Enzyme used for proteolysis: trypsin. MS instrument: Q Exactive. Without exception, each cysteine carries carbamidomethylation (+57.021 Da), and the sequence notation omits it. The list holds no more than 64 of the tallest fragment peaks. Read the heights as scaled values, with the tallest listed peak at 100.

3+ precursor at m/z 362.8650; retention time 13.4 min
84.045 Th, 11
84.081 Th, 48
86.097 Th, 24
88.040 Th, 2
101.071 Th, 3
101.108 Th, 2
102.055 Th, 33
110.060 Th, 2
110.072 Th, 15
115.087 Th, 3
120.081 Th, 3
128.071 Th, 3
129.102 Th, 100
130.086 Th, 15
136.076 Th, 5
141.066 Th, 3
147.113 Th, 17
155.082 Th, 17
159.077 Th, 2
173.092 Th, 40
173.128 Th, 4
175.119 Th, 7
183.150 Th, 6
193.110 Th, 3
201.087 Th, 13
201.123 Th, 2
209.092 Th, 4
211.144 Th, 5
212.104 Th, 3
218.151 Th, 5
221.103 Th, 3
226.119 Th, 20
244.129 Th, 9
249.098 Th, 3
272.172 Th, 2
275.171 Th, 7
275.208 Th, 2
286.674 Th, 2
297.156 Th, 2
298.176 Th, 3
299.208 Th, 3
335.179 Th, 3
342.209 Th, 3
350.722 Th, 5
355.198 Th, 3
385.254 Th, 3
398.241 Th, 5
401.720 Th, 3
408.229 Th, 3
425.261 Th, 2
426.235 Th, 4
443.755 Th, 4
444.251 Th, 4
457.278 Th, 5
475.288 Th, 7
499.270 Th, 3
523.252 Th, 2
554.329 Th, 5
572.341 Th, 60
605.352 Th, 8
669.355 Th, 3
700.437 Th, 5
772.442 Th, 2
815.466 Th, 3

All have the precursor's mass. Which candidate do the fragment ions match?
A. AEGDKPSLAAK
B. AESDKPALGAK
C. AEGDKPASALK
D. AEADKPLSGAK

The answer is D. Matching b and y ions: 4 for A, 5 for B, 3 for C and 11 for D.

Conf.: firm, 99%
Fragment matches: 129.102 is y1-18 | 572.341 is y6 | 84.081 is K-17 immonium | 173.092 is a2 | 102.055 is E immonium | 86.097 is L/I immonium | 147.113 is y1 | 130.086 is y1-17 | 201.087 is b2 | 84.045 is E-18 immonium | 244.129 is a3 | 275.171 is y3 | 475.288 is y5 | 457.278 is y5-18 | 350.722 is y7^2 | 218.151 is y2 | 554.329 is y6-18 | 700.437 is y7 | 426.235 is internal PLSGA | 443.755 is y9^2 | 355.198 is internal PLSG | 815.466 is y8 | 499.270 is y10-18^2 | 342.209 is y7-17^2 | 298.176 is internal PLS | 286.674 is y6^2 | 201.123 is y2-17 | 101.108 is K immonium | 88.040 is D immonium